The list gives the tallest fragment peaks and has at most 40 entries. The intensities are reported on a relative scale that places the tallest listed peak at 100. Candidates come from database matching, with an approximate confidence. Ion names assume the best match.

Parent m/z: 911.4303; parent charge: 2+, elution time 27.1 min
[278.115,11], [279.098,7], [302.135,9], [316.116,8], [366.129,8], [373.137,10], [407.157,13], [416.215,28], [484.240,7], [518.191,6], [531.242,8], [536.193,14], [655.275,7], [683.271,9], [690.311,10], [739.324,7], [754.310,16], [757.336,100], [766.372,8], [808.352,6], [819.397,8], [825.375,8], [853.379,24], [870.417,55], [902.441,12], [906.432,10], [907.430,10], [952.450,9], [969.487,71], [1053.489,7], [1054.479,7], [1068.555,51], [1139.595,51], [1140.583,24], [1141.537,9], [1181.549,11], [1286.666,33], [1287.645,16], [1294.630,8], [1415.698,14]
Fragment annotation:
416.215: y4
531.242: y5 +D
757.336: y7 +PE
870.417: y8 +L
969.487: y9 +V
1068.555: y10 +V
1139.595: y11 +A
1286.666: y12 +F
1415.698: y13 +E
278.115: b3 +YGG
407.157: b4 +E
536.193: b5 +E
683.271: b6 +F
754.310: b7 +A
853.379: b8 +V
952.450: b9 +V
739.324: y7-18
518.191: b5-18
655.275: a6
825.375: a8
902.441: precursor-18^2
316.116: internal GEE
373.137: internal GGEE
ID: YGGEEFAVVLPEDGPDK (firm)
Intensity explained: 77%
Observed mass: 1820.846 Da

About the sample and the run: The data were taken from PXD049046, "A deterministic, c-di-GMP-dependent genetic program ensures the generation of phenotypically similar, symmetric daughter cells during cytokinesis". Sample from Myxococcus xanthus. Cleaved with trypsin. These are HCD spectra acquired on Orbitrap Exploris 480.